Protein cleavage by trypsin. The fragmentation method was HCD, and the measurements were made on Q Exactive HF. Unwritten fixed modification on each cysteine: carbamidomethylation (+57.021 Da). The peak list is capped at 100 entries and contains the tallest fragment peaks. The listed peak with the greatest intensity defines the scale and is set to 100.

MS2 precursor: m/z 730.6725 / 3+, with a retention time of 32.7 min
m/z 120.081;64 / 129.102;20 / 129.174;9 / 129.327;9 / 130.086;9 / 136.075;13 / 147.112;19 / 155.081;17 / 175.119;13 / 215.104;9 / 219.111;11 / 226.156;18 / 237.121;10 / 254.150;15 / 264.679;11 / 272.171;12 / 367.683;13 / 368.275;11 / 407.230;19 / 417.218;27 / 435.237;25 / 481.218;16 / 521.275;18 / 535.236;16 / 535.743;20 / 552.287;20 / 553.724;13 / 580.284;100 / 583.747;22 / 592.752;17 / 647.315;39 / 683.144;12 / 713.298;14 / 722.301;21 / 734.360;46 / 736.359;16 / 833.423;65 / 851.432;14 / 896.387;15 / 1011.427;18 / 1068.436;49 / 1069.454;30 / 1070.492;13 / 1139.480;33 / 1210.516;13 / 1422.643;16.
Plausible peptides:
- HGATNVPGVFAAGDCTNNPYK (99%)
Modified residues: only the fixed ones
Intensity explained: 63%
Bonds covered: 13 of 20
Residues the ladder does not order: H1-N5, P7-G8, T16-N17, P19-Y20
Assignments:
b(6)	580.284
b(9)	833.423
immonium F	120.081
y(9)	1068.436
b(8)	734.360
y(10)	1139.480
b(9)^2	417.218
y(1)-18	129.102
a(6)	552.287
y(3)	407.230
y(1)	147.112
y(8)	1011.427
y(4)	521.275
int(PG)	155.081
b(5)	481.218
y(6)	736.359
int(VPG)	254.150
y(7)	896.387
y(11)	1210.516
b(8)^2	367.683
immonium Y	136.075
int(FA)	219.111
y(1)-17	130.086